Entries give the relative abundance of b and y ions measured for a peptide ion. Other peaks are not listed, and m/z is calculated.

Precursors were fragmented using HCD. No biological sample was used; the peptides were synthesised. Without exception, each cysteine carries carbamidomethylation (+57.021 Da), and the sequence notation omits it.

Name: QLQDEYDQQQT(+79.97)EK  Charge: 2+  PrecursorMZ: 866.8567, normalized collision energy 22
147.1128 260 y1+
242.1499 380 b2+
276.1554 130 y2+
370.2085 210 b3+
457.1694 430 y3+
585.2280 200 y4+
614.2780 220 b5+
713.2866 330 y5+
746.2854 460 y11++
841.3452 220 y6+
956.3721 999 y7+
1119.4354 779 y8+
1248.4780 220 y9+
1276.5441 150 b10+
1363.5050 679 y10+

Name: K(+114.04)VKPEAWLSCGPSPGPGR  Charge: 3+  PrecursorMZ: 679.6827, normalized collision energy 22
175.1190 20 y1+
232.1404 20 y2+
242.1373 160 y5++
329.1932 70 y3+
334.1797 300 y7++
342.2136 120 b2+
362.6905 130 y8++
384.2242 10 b6++
386.2146 60 y4+
442.7058 330 y9++
470.3085 20 b3+
477.2638 440 b7++
483.2674 669 y5+
486.2218 390 y10++
533.8058 719 b8++
542.7639 190 y11++
570.2994 80 y6+
577.3218 490 b9++
635.8035 60 y12++
657.3372 260 b10++
667.3522 909 y7+
685.8479 490 b11++
696.4039 20 b5+
724.3737 999 y8+
734.3743 40 b12++
767.4410 180 b6+
777.8903 340 b13++
784.3698 30 y15++
826.4167 30 b14++
848.4172 60 y16++
854.9274 50 b15++
884.4043 509 y9+
903.4538 30 b16++
931.9645 20 b17++
953.5203 400 b7+
971.4363 979 y10+
1066.6044 330 b8+
1084.5204 130 y11+
1153.6365 140 b9+
1313.6671 70 b10+
1370.6885 90 b11+
1554.7733 30 b13+

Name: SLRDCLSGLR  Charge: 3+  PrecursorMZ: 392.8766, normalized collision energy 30
175.1190 230 y1+
201.1234 60 b2+
216.6319 40 y4++
288.2030 60 y2+
316.6447 30 b5++
345.2245 350 y3+
357.2245 30 b3+
416.7027 20 b7++
432.2565 999 y4+
472.2514 150 b4+
488.7533 260 y8++
545.2953 40 y9++
632.2820 490 b5+
705.3712 20 y6+
745.3661 50 b6+
820.3982 20 y7+

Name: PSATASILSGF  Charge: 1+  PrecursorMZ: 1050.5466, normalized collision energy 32
166.0863 62 y1+
185.0921 125 b2+
223.1077 50 y2+
256.1292 375 b3+
310.1397 87 y3+
357.1768 549 b4+
423.2238 75 y4+
428.2140 575 b5+
515.2460 999 b6+
628.3301 462 b7+
694.3770 25 y7+
741.4141 225 b8+
828.4462 87 b9+
885.4677 37 b10+

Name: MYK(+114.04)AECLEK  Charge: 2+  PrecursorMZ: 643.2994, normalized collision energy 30
147.1128 140 y1+
276.1554 100 y2+
295.1111 120 b2+
389.2395 70 y3+
496.2475 320 y7++
537.2490 430 b3+
549.2701 290 y4+
577.7792 519 y8++
608.2861 50 b4+
678.3127 270 y5+
737.3287 40 b5+
749.3498 999 y6+
897.3593 30 b6+
991.4877 779 y7+
1010.4434 30 b7+
1139.4860 30 b8+
1154.5510 190 y8+

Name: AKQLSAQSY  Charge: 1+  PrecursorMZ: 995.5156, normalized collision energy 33
182.0812 80 y1+
200.1394 579 b2+
269.1132 80 y2+
328.1979 999 b3+
397.1718 170 y3+
441.2820 849 b4+
528.3140 719 b5+
555.2409 50 y5+
599.3511 709 b6+
668.3250 180 y6+
727.4097 789 b7+
814.4418 380 b8+
924.4785 100 y8+

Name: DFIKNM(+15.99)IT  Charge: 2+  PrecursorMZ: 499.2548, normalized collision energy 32
120.0655 769 y1+
233.1496 100 y2+
263.1026 919 b2+
309.6659 50 b5++
368.2071 30 y6++
376.1867 210 b3+
383.1836 330 b6++
494.2279 70 y4+
504.2816 340 b4+
618.3246 799 b5+
622.3229 509 y5+
735.4069 519 y6+
765.3600 999 b6+
878.4440 60 b7+

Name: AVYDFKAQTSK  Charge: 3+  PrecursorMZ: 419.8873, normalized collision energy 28
147.1128 60 y1+
171.1128 200 b2+
234.1448 60 y2+
331.6952 50 y6++
335.1925 60 y3+
405.2294 470 y7++
462.7429 290 y8++
463.2511 170 y4+
534.2882 300 y5+
544.2745 999 y9++
593.8088 80 y10++
662.3832 140 y6+
809.4516 140 y7+
924.4785 80 y8+

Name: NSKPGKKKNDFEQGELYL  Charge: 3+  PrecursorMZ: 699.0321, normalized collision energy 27
132.1019 244 y1+
202.0822 55 b2+
295.1652 621 y2+
330.1772 67 b3+
408.2493 11 y3+
549.3067 22 b10++
612.3464 22 b6+
622.8409 22 b11++
687.3622 67 b12++
751.3915 89 b13++
779.9023 67 b14++
844.4235 655 b15++
883.4596 44 y15++
900.9656 999 b16++
982.4973 244 b17++